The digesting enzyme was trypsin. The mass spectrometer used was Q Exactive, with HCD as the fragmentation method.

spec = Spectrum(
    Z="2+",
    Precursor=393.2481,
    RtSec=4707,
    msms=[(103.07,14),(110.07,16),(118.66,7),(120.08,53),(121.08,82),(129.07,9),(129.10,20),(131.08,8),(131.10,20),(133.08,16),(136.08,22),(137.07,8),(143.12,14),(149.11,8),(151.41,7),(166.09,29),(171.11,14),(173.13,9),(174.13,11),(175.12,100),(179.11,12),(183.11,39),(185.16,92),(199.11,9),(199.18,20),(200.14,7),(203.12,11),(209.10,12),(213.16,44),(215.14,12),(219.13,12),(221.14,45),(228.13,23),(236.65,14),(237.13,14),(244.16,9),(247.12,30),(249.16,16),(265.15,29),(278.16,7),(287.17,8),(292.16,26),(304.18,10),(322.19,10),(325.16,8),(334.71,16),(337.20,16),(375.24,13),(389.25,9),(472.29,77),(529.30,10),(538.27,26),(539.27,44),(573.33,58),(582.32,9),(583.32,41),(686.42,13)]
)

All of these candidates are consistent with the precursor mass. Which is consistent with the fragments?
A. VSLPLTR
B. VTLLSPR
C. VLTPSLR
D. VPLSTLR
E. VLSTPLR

C
In terms of matched b and y ions, the counts are 3 for A, 4 for B, 8 for C, 3 for D and 5 for E.

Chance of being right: 95%
Identified fragments: 175.12 is y1 | 185.16 is a2 | 213.16 is b2 | 228.13 is y4-NH3++ | 236.65 is y4++ | 278.16 is y5-H2O++ | 287.17 is y5++ | 334.71 is y6-H2O++ | 375.24 is y3 | 472.29 is y4 | 573.33 is y5 | 686.42 is y6